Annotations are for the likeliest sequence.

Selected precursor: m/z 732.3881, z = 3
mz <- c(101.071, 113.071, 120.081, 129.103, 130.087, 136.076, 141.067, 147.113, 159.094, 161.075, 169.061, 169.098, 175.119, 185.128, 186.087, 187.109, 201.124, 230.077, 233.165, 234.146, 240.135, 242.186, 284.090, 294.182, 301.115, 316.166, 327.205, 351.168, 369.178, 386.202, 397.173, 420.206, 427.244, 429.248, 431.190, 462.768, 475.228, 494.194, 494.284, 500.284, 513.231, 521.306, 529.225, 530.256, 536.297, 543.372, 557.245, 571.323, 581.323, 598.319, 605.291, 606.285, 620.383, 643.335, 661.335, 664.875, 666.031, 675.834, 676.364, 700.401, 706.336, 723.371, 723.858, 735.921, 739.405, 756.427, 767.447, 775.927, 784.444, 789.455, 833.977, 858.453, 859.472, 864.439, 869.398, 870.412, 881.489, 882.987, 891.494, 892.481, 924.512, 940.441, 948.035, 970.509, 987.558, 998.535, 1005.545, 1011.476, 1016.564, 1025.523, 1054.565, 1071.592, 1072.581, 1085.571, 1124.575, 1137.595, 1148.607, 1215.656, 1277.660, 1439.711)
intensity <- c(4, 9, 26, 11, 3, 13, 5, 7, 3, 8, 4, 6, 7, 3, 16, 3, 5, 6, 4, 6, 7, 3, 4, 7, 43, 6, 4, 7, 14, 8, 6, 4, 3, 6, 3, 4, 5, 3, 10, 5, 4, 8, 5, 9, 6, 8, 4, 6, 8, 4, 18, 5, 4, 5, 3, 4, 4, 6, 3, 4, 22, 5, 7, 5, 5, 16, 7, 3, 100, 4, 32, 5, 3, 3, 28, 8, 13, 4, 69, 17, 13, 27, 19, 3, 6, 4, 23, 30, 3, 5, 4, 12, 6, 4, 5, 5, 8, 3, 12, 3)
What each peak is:
  147.113 y1
  234.146 y2
  420.206 y4
  605.291 y6
  706.336 y7
  869.398 y8
  940.441 y9
  1011.476 y10
  1124.575 y11
  1439.711 y14
  882.987 y17^2
  431.190 b4
  530.256 b5
  643.335 b6
  756.427 b7
  924.512 b9
  1071.592 b10
  129.103 y1-18
  130.087 y1-17
  513.231 b5-17
  739.405 b7-17
  1054.565 b10-17
  301.115 internal-GQD
  316.166 internal-PAF
  327.205 internal-NVL
  429.248 internal-LPAF
  571.323 internal-PAFIAA
  101.071 imm(Q)
  120.081 imm(F)
  136.076 imm(Y)
Candidates:
- TSQNVLLPAFIAAYTGQDASK - 99%
PTMs: none | Elemental formula: C98H155N25O32 | Theoretical neutral mass: 2194.1270 Da | Mass error: +7.0 ppm | Matched intensity: 36% | Bond coverage: 14 of 20 | Measured neutral mass: 2194.142 Da | Order not shown by the fragments: T1-N4, P8-A9, G16-Q17, D18-A19

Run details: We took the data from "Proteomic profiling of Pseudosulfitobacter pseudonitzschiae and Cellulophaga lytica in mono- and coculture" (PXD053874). Species listed for the study: Cellulophaga lytica and Pseudosulfitobacter pseudonitzschiae. Recorded for this sample: material: cells from agar colonies; medium: RMAR agar (1.2% agar). The sample was digested using trypsin. The instrument was Orbitrap Exploris 480, and the fragmentation method was HCD.